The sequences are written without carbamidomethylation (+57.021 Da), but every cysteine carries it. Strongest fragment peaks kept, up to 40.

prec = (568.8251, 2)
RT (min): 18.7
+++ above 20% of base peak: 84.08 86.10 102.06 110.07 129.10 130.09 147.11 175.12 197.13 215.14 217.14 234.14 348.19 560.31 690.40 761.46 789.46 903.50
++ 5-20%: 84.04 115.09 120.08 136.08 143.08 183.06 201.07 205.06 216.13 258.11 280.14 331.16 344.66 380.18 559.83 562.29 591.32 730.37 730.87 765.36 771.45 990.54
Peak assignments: {"147.11": "y1", "234.14": "y2", "348.19": "y3", "591.32": "b5", "690.40": "b6", "789.46": "b7", "903.50": "b8", "990.54": "b9", "129.10": "y1-H2O", "130.09": "y1-NH3", "216.13": "y2-H2O", "331.16": "y3-NH3", "771.45": "b7-H2O", "761.46": "a7", "560.31": "p-NH3^2", "84.08": "immonium K-NH3", "136.08": "immonium Y"}
Peptide call: RVYATVVNSK [firm, 99%]
Elemental formula: C50H85N15O15; Monoisotopic mass: 1135.6350 Da; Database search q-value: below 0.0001; Source protein: Fatty acid synthase (100121447, A0A7M7GC03); Residues: 267-276; Protein's organism: Nasonia vitripennis; Neutral mass: 1135.636 Da; Residues the ladder does not order: R1-T5

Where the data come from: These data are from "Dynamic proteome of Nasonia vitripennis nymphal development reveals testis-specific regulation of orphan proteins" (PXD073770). Material from Nasonia vitripennis was analysed. Protease: trypsin. MS instrument: Q Exactive HF.